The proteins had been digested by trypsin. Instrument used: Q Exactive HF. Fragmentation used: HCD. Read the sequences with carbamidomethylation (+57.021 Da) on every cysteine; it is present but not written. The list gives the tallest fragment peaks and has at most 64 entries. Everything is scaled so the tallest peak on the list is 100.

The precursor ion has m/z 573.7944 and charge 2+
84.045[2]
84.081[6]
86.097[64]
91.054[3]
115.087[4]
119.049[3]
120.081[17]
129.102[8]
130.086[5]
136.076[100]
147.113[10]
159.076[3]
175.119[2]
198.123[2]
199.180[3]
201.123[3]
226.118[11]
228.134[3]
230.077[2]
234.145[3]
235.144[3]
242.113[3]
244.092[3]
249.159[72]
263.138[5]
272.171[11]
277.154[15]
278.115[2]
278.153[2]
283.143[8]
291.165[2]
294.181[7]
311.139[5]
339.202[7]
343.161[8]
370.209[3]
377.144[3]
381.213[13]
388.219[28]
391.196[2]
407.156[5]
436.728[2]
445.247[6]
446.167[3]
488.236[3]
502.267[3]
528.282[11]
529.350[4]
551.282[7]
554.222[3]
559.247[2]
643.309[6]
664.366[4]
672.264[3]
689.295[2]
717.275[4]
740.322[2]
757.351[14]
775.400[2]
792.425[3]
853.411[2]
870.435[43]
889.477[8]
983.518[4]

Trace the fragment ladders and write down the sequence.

The neutral mass is 1145.574 Da for the 2+ precursor at m/z 573.7944.

y ladder, starting at 19.018 for water plus a proton, read from the C-terminus:
y1 147.113: +128.095 = K
y2 294.181: +147.068 = F
y3 381.213: +87.032 = S
y4 528.282: +147.069 = F
y5 643.309: +115.027 = D
y6 757.351: +114.042 = N
y7 870.435: +113.084 = L/I
y8 983.518: +113.083 = L/I
Last y ion to whole peptide (MH+): 163.06 = Y

The b series is read from the N-terminus and starts from a proton (1.007):
b2 277.154: +276.147 = tentatively L/I + Y, order unknown
b? 853.411: +576.257 = an unresolved gap
Subtract the last b ion from the whole peptide (MH+, less water): 275.16 = tentatively F + K, order unknown

Sequence matched: YILNDFSFK (theoretical mass 1145.576 Da). Telling L from I takes more than these masses.

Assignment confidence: 99%
What each peak is: 84.081 = imm(K-NH3), 86.097 = imm(L/I), 120.081 = imm(F), 129.102 = y1-H2O, 130.086 = y1-NH3, 136.076 = imm(Y), 147.113 = y1, 228.134 = LN internal, 230.077 = ND internal, 249.159 = a2, 277.154 = b2, 294.181 = y2, 343.161 = LND internal, 377.144 = NDF internal, 381.213 = y3, 528.282 = y4, 643.309 = y5, 740.322 = y6-NH3, 757.351 = y6, 853.411 = b7, 870.435 = y7, 983.518 = y8
Probable co-eluting peptide: FYENYLPQLYPGSK, charge 3, m/z 573.62; its peaks: 234.145 = y2, 291.165 = y3, 311.139 = b2, 388.219 = y4, 551.282 = y5, 554.222 = b4, 664.366 = y6, 792.425 = y7, 889.477 = y8